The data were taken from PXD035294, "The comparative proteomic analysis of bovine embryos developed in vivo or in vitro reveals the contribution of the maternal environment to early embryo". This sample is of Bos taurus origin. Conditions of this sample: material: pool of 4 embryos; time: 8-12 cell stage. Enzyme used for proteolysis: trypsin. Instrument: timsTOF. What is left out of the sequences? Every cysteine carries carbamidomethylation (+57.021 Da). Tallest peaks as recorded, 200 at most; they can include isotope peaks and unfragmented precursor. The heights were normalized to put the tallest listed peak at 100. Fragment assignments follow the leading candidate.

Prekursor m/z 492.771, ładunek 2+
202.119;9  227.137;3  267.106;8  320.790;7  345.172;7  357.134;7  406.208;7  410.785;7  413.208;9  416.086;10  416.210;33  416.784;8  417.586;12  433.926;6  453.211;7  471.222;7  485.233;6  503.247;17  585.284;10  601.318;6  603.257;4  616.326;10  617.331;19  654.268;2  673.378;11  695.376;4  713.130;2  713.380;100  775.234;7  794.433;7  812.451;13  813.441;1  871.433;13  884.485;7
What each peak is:
- y4, 416.21
- y5 +S, 503.25
- y6 +L, 616.33
- y7 +P, 713.38
- y8 +V, 812.45
- y2-NH3, 227.14
- y5-H2O, 485.23
- y7-H2O, 695.38
- y8-H2O, 794.43
Candidates:
- TAVPLSDGPK (confidence 99%)
Molecular formula: C43H73N11O15; Calculated monoisotopic mass: 983.5288 Da; Bonds covered: 5 of 9; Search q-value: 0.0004; Protein match: Aurora kinase A (AURKA, Q2TA06); Protein positions: 14-23; Species: Bos taurus